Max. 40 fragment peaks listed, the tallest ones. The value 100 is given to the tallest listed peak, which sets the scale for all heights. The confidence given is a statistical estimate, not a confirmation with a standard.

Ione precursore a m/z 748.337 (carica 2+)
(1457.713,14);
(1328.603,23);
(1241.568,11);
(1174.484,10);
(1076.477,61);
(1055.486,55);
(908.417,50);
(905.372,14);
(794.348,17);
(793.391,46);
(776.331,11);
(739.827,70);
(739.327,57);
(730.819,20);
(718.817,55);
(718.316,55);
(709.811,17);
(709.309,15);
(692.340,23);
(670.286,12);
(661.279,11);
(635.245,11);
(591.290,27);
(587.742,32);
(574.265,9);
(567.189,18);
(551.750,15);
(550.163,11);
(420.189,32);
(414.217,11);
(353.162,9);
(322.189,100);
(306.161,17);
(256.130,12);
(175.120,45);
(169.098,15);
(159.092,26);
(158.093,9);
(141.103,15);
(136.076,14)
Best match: none found
Neutral mass: 1494.659 Da

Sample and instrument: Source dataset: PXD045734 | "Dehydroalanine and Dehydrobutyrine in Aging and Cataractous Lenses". This sample is of Homo sapiens origin. Proteolytic enzyme: trypsin. The measurements used Q Exactive as the mass spectrometer and HCD for fragmentation.